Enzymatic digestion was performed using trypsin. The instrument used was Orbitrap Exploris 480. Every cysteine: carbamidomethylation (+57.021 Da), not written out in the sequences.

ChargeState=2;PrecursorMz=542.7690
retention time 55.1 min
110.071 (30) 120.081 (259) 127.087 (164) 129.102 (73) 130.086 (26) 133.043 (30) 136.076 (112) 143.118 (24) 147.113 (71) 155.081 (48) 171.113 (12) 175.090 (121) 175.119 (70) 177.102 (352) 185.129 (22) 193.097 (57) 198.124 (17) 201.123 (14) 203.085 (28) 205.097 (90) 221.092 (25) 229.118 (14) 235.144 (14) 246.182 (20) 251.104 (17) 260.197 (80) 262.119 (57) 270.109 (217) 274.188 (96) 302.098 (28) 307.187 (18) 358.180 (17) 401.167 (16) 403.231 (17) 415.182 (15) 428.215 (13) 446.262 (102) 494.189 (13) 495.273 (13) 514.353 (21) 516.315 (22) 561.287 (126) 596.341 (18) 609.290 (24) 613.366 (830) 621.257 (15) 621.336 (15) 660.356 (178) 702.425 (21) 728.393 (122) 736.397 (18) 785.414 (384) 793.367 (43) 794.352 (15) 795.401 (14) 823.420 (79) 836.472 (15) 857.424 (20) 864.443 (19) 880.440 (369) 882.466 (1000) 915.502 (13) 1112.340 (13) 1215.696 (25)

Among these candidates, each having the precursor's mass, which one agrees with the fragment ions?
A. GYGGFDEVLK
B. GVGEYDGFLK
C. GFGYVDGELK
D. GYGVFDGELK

C
b and y ions that find a matching peak: 4 for A, 3 for B, 9 for C and 6 for D.

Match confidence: high, 99%
Matched peaks: 120.081 -> imm. F, 129.102 -> y1-H2O, 130.086 -> y1-NH3, 136.076 -> imm. Y, 147.113 -> y1, 177.102 -> a2, 205.097 -> b2, 260.197 -> y2, 262.119 -> b3, 302.098 -> internal DGE, 401.167 -> internal VDGE, 415.182 -> internal DGEL, 446.262 -> y4, 561.287 -> y5, 660.356 -> y6, 823.420 -> y7, 880.440 -> y8